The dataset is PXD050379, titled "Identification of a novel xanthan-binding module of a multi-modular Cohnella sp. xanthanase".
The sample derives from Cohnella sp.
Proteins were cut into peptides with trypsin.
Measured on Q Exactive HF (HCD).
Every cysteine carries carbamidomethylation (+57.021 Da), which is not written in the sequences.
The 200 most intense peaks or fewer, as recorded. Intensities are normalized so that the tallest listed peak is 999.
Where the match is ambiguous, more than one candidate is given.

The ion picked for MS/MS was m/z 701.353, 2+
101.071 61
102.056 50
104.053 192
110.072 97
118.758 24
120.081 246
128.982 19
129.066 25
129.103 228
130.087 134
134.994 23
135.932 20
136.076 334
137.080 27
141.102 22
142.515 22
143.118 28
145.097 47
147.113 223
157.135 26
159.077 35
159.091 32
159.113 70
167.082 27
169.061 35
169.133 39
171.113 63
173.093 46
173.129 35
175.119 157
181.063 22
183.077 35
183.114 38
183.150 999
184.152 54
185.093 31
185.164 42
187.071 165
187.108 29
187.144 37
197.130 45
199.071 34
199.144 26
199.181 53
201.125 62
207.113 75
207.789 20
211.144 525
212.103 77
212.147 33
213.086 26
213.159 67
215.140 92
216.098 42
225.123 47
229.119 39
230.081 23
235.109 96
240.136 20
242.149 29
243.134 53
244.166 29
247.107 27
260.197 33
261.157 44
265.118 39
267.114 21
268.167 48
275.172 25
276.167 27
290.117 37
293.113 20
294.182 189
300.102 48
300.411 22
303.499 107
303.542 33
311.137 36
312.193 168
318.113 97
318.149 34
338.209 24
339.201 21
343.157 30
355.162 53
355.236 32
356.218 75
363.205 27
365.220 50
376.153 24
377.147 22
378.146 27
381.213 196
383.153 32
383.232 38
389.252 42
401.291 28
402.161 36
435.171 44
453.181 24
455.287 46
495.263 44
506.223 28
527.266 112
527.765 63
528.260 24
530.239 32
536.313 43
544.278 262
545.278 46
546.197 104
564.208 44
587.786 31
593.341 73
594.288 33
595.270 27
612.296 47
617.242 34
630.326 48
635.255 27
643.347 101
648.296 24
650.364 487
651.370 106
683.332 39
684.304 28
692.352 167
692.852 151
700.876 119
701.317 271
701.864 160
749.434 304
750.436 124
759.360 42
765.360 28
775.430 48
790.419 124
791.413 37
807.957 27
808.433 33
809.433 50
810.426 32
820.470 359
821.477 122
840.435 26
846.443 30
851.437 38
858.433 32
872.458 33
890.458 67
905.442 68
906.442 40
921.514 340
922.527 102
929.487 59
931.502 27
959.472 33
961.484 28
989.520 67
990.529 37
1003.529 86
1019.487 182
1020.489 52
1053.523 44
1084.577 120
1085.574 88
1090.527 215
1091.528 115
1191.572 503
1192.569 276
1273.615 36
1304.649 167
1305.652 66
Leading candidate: EGMYTAVGGFLTR (0.90)
Molecular formula: C62H96N16O19S
Matched intensity: 26%
Bonds covered: 10 of 12
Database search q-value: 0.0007
From protein: MFS transporter (KB449_34255, A0ABT6TT75)
Location: 351-363
Peak assignments: 102.056 is a1, 104.053 is imm M, 120.081 is imm F, 136.076 is imm Y, 137.080 is imm Y 13C, 159.077 is a2, 169.061 is b2-H2O, 175.119 is y1, 187.071 is b2, 276.167 is y2, 290.117 is a3, 300.102 is b3-H2O, 318.113 is b3, 389.252 is y3, 453.181 is GMYT internal, 564.208 is b5-H2O, 593.341 is y5, 635.255 is b6-H2O, 650.364 is y6, 651.370 is y6 13C, 749.434 is y7, 750.436 is y7 13C, 820.470 is y8, 821.477 is y8 13C, 921.514 is y9, 1084.577 is y10, 1085.574 is y10 13C